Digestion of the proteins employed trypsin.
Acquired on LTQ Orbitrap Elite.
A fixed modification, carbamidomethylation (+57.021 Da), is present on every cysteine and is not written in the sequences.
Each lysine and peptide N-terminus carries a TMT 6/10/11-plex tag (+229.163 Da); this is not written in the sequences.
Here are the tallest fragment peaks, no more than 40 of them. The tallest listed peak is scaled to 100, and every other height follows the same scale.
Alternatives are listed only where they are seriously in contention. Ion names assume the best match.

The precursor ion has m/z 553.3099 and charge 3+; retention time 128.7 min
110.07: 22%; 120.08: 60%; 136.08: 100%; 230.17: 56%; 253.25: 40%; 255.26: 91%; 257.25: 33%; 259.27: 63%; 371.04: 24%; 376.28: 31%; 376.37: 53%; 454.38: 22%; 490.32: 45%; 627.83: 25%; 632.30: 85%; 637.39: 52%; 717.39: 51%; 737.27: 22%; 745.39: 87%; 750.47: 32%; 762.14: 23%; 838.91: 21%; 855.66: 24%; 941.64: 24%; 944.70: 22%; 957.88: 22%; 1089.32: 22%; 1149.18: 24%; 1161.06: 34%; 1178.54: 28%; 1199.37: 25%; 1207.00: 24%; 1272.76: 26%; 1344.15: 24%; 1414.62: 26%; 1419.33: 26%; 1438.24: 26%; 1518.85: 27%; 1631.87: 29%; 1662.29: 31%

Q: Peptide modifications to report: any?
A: No reportable modification.

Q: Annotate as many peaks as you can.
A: 120.08 (imm. F); 136.08 (imm. Y); 230.17 (intact tag); 376.28 (y1); 490.32 (y2); 632.30 (b4); 637.39 (y3); 717.39 (a5); 745.39 (b5); 750.47 (y4)

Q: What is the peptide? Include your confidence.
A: ACNGLYIFNK
Confidence in the match: 99%

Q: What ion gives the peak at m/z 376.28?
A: The ion observed at m/z 376.28 is y1. It represents the last residue (K), charge 1+.